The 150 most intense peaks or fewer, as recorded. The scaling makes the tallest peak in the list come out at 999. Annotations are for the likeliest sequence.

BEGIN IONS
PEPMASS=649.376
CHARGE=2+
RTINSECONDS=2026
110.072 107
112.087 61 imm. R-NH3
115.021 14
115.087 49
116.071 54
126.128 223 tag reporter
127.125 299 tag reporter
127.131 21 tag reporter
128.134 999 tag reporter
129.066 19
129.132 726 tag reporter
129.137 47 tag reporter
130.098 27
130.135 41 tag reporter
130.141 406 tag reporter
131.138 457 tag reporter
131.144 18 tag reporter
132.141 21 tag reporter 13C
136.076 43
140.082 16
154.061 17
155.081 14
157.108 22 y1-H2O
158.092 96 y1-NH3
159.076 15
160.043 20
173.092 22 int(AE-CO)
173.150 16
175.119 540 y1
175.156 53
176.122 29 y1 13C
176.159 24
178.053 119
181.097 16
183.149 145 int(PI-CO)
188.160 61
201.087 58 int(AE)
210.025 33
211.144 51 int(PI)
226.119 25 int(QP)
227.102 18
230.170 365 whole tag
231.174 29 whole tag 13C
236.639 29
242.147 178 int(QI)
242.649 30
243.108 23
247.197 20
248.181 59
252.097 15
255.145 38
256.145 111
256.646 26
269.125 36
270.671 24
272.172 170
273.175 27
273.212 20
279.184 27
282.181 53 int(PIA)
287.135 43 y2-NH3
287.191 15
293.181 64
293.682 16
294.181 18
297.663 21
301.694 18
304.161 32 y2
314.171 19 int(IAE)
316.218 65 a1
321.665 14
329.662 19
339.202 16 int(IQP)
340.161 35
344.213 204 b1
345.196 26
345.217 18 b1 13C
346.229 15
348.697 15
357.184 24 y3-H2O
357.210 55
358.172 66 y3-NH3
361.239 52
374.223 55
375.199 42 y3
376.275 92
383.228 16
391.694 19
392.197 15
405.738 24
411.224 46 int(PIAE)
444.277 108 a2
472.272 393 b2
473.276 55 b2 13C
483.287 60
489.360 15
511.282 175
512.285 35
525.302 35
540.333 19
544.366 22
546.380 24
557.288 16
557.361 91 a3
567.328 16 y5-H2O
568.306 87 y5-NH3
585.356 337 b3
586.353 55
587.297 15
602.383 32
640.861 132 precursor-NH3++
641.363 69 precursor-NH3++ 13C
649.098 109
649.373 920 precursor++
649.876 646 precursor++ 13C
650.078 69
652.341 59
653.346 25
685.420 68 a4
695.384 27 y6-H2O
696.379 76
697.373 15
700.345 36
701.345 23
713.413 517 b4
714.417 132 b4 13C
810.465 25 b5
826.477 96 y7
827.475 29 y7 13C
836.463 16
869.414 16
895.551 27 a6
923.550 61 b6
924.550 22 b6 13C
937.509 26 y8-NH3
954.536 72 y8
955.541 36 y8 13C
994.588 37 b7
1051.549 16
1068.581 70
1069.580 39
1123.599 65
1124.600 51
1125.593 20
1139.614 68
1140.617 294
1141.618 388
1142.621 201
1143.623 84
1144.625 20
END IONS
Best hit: [TMT6plex]-NQIQPIAER
Confidence: very strong
Close rivals: none in contention
Mods: a TMT 6/10/11-plex tag on the N-terminus
Molecular formula: C53[13C]4H97N16[15N]O17
Calculated monoisotopic mass: 1296.7353 Da
Cleavages seen: 8 of 8
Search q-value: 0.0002
Observed mass: 1296.737 Da
Order taken from the database: none

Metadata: The digest was prepared with trypsin.